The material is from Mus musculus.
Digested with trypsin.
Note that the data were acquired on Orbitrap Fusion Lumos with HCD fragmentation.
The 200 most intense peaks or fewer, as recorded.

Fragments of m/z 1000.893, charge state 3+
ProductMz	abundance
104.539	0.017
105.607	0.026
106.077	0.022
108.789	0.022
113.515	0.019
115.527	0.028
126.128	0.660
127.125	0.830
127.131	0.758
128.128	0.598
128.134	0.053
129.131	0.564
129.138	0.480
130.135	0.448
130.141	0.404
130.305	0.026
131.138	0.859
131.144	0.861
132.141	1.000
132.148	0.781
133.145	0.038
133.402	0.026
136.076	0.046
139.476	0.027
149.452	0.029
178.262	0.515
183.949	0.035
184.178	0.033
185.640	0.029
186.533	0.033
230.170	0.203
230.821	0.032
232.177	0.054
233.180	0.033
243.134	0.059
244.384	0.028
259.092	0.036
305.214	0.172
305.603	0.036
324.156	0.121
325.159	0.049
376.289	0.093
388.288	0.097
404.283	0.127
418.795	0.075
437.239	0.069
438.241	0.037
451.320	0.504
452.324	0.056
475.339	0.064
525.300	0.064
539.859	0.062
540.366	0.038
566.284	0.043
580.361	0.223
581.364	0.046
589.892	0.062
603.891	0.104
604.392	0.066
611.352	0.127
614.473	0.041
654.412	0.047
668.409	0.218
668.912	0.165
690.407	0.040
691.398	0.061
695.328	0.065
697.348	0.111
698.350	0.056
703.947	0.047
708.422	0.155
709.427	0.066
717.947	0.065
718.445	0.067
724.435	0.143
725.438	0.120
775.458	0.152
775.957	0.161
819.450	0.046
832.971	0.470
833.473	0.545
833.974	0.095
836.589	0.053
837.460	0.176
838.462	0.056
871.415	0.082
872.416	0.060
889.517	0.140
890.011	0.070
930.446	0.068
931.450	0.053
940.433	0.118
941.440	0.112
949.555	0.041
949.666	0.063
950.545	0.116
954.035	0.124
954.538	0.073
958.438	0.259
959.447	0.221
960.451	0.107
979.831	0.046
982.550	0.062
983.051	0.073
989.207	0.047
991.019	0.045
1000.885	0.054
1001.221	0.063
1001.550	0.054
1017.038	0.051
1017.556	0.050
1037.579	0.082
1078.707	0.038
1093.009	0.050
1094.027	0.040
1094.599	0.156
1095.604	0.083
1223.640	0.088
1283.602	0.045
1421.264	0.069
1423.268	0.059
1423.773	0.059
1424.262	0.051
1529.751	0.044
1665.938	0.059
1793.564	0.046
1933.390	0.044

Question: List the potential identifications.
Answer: [TMTpro]-VK[TMTpro]LEQQ[Deamidated]VDDLEGSLEQEK[TMTpro]
Probability correct: 95%

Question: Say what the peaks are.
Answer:
- y1, 451.320
- y2, 580.361
- y3, 708.422
- y4, 837.460
- y5, 950.545
- y6, 1037.579
- y7, 1094.599
- y8, 1223.640
- b1, 404.283
- b2, 836.589
- b2^2, 418.795
- b3, 949.666
- b3^2, 475.339
- b4, 1078.707
- b4^2, 539.859
- b5^2, 603.891
- b6^2, 668.409
- b7^2, 717.947
- b8^2, 775.458
- b9^2, 832.971
- b10^2, 889.517
- b11^2, 954.035
- b12^2, 982.550
- y3-18, 690.407
- y3-17, 691.398
- y4-18, 819.450
- b13-17^2, 1017.556
- a1, 376.289
- parent^3, 1000.885
- internal LE, 243.134
- tag ion, 305.214
- reporter, 126.128
- reporter, 127.125
- reporter, 127.131
- reporter, 128.128
- reporter, 128.134
- reporter, 129.131
- reporter, 129.138
- reporter, 130.135
- reporter, 130.141
- reporter, 131.138
- reporter, 131.144
- reporter, 132.141
- reporter, 132.148
- reporter, 133.145
- y1+i, 452.324
- y2+i, 581.364
- b5^2+i, 604.392
- b6^2+i, 668.912
- y3+i, 709.427
- b7^2+i, 718.445
- b8^2+i, 775.957
- b9^2+i, 833.473
- b9^2+2i, 833.974
- y4+i, 838.462
- b10^2+i, 890.011
- b11^2+i, 954.538
- b12^2+i, 983.051
- parent^3+i, 1001.221
- parent^3+2i, 1001.550
- y7+i, 1095.604